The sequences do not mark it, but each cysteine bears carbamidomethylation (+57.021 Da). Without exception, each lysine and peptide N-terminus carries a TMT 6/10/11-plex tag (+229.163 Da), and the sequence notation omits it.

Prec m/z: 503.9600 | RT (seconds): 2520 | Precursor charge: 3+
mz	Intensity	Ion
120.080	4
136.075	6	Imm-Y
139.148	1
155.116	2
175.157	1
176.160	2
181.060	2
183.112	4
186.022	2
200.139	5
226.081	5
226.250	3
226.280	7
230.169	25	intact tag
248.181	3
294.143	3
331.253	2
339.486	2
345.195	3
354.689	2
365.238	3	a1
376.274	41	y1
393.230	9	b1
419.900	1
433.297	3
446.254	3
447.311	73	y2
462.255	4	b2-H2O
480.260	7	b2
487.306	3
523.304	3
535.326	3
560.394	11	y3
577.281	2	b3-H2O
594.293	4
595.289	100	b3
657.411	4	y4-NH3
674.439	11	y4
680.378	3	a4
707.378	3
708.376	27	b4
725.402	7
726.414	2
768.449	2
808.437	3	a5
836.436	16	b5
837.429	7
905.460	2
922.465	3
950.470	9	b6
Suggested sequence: YSDLQNLAK, probability 99%
Error: -1.5 ppm; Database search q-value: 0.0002; Precursor neutral mass: 1508.858 Da

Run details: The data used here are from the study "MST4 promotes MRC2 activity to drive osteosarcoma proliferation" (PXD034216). Taxon: Homo sapiens. Sample conditions: strain: SaOS-2; material: osteosarcoma cells; tmt mix: MST4 overexpression and empty vector control, three replicates each. The protease used was trypsin. These are HCD spectra acquired on Orbitrap Fusion.